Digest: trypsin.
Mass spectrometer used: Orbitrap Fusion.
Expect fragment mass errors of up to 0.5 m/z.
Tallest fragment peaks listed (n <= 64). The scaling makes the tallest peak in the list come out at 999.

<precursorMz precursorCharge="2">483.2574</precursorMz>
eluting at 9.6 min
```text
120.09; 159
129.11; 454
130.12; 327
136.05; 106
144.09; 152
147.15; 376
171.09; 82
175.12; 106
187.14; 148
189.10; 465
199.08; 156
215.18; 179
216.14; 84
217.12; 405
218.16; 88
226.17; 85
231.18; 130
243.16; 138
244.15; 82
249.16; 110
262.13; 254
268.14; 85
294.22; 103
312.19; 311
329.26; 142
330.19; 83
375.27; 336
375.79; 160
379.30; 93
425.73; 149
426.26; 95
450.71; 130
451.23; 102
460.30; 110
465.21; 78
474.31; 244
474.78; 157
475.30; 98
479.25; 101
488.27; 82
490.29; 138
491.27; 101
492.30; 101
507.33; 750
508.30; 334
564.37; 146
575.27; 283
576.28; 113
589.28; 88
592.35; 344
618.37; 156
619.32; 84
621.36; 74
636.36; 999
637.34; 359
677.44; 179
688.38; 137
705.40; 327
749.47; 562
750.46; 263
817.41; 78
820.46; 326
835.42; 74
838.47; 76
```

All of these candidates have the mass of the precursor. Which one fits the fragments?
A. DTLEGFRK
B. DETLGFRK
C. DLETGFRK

A fits best.

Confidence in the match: 99%
Matched peaks:
m/z 147.15: y1
m/z 507.33: y4
m/z 636.36: y5
m/z 749.47: y6
m/z 375.27: y6^2
m/z 425.73: y7^2
m/z 217.12: b2
m/z 330.19: b3
m/z 129.11: y1-H2O
m/z 490.29: y4-NH3
m/z 618.37: y5-H2O
m/z 199.08: b2-H2O
m/z 312.19: b3-H2O
m/z 189.10: a2
m/z 488.27: a5
m/z 474.31: parent-H2O^2
m/z 120.09: immonium F
m/z 508.30: y4 isotope
m/z 637.34: y5 isotope
m/z 750.46: y6 isotope